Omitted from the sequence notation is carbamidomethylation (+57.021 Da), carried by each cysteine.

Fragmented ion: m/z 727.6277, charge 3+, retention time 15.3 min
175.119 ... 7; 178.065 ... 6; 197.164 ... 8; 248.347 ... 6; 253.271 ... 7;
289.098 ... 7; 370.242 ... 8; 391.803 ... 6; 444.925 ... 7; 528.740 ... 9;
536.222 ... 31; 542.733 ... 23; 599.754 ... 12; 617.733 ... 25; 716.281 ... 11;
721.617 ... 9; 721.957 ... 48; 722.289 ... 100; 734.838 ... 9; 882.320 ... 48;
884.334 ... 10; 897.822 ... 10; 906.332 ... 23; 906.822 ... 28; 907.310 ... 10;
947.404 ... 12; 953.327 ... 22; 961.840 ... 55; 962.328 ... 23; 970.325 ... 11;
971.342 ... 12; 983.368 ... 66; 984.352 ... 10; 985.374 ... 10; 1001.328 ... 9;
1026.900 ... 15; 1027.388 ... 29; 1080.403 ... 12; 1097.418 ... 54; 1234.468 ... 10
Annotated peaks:
y1+ +R	175.119
y4+ +SCN	536.222
y6+ +GE	722.289
y7+ +C	882.320
y8+ +T	983.368
y9+ +N	1097.418
y10+ +H	1234.468
y10++	617.733
y14++	906.332
y16++ +LQ	1026.900
b3+ +KLQ	370.242
b7+	947.404
b8++ +H	542.733
b9++ +N	599.754
y9-NH3+	1080.403
y14-NH3++	897.822
y15-NH3++	961.840
precursor-H2O+++	721.617
precursor-NH3+++	721.957
QC internal	289.098
Possible peptides: {"KLQCQCEHNTCGESCNR": "99%"}
Chemical formula: C81H133N31O32S4; Monoisotopic mass: 2179.8616 Da; Precursor mass error: -0.1 ppm; Intensity explained: 70%; Cleavages seen: 9 of 16; Neutral mass: 2179.861 Da

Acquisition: The sample was taken from Homo sapiens. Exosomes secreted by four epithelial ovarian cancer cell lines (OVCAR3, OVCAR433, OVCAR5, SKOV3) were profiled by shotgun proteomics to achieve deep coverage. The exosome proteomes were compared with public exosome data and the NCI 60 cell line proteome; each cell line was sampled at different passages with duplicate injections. For digestion, trypsin was used. Method used for fragmentation: HCD.